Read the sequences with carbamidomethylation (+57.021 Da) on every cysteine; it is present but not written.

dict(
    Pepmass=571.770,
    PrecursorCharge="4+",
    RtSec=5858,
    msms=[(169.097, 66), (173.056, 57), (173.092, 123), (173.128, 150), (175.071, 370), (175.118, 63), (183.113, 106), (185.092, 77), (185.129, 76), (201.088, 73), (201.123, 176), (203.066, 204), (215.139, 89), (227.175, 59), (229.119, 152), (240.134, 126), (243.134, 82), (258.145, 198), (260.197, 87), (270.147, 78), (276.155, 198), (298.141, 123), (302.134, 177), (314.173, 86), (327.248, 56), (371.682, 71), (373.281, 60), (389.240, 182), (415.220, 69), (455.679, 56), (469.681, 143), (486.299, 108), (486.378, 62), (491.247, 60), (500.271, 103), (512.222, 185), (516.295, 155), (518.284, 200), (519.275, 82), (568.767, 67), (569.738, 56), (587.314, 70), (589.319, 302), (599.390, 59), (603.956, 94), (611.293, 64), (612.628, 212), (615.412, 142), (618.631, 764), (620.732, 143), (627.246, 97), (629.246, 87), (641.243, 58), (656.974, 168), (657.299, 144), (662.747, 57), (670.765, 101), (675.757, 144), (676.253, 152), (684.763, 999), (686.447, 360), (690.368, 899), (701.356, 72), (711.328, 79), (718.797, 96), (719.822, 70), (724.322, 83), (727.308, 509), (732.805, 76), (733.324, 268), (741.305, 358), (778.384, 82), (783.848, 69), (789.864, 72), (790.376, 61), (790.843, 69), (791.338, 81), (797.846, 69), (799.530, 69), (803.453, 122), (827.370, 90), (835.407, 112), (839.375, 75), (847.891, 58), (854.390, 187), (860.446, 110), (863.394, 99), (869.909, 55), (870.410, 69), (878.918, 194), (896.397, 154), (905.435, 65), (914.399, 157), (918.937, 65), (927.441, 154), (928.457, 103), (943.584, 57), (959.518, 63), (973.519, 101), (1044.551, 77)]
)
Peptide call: unassigned

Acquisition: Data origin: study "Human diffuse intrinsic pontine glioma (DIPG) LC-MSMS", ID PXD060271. The biological source of the sample is Homo sapiens. Experimental condition: material: cells; extract: anti-Flag immunoprecipitation. Peptides were generated by digestion with trypsin. For these measurements the instrument was Q Exactive HF and fragmentation was done by HCD.